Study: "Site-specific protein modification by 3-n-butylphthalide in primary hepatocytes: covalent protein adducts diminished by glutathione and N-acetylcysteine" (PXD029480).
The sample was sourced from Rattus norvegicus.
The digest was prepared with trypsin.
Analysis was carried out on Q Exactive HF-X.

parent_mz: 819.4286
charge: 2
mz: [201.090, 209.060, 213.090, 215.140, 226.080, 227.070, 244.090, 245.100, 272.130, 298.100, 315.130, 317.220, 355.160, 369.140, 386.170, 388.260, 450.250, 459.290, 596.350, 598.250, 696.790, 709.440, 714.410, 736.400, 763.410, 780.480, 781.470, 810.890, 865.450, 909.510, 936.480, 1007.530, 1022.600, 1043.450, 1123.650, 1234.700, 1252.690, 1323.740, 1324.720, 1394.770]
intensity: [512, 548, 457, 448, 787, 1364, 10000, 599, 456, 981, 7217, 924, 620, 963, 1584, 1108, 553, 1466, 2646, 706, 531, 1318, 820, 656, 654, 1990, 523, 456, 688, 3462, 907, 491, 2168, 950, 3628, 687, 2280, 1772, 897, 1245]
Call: DQAAETIEALHAAGLK
Reliability: 0.99
Mods: none
Elemental formula: C70H116N20O25
Explained intensity: 81%
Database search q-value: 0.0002
Cleavage: one end was not made by the enzyme
Identified fragments: 317.220: y3, 388.260: y4, 459.290: y5, 596.350: y6, 709.440: y7, 780.480: y8, 909.510: y9, 1022.600: y10, 1123.650: y11, 1252.690: y12, 1323.740: y13, 1394.770: y14, 244.090: b2, 315.130: b3, 386.170: b4, 1234.700: y12-H2O, 226.080: b2-H2O, 227.070: b2-NH3, 298.100: b3-NH3, 369.140: b4-NH3, 598.250: b6-H2O, 215.140: internal TI